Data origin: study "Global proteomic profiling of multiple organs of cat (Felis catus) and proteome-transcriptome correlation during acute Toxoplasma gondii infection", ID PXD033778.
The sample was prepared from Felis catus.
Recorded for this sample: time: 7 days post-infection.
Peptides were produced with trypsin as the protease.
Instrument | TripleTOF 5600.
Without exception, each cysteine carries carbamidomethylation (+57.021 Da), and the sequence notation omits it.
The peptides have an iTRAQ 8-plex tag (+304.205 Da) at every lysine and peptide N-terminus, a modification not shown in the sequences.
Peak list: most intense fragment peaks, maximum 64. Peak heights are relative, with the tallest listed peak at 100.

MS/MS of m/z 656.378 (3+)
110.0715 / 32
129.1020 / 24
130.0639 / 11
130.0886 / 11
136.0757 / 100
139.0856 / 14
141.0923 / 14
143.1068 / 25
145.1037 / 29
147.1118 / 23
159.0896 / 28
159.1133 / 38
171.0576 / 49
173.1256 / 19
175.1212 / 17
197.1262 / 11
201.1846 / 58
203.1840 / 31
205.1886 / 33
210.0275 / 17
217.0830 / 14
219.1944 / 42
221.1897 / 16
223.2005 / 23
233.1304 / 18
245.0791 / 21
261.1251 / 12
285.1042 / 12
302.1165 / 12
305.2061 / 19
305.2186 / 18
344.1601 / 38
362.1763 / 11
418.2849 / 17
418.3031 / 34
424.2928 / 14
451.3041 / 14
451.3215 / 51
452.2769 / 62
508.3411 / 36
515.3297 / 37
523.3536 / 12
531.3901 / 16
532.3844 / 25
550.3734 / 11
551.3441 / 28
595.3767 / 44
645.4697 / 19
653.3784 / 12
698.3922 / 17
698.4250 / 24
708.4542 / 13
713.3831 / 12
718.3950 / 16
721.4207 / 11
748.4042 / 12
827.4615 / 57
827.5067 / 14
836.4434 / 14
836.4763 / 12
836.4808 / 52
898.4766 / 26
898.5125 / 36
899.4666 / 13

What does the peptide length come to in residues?
The peptide is 12 residues long.

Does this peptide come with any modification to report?
Nope.

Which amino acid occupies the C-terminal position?
That is lysine (K).

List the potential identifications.
FVFEAPYTLSGK, 0.90

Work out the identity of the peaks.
{"Y immonium": 136.08, "a1": 424.29, "y1": 451.32, "b1": 452.28, "y2": 508.34, "a2": 523.35, "b2": 551.34, "y3": 595.38, "b3": 698.43, "y4": 708.45, "b4": 827.46, "b5": 898.51}

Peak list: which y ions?
y1, y2, y3 and y4.

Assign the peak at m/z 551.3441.
The ion b2 gives the peak at m/z 551.3441; it corresponds to the first 2 residues (FV), charge 1+.